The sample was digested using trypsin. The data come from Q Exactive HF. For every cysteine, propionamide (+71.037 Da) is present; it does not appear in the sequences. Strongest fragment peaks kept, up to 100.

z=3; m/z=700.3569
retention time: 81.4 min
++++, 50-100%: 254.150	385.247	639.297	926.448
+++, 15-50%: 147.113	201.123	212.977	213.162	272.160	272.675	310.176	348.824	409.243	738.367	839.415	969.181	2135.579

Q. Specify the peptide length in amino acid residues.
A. 19 residues in total.

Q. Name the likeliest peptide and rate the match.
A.
  ATVLLADINDFSTVN[Deamidated]DVYK (95%)

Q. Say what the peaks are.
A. y1 = 147.113 | TV internal = 201.123 | VL internal = 213.162 | b3-H2O = 254.150 | b3 = 272.160 | y2 = 310.176 | b4 = 385.247 | y3 = 409.243 | y5 = 639.297 | y6 = 738.367 | y7 = 839.415 | y8 = 926.448

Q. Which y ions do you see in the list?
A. y1, y2, y3, y5, y6, y7 and y8.

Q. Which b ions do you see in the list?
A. b3 and b4.

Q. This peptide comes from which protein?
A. 2-iminobutanoate/2-iminopropanoate deaminase (RIDA, Q3T114), residues 79 to 97.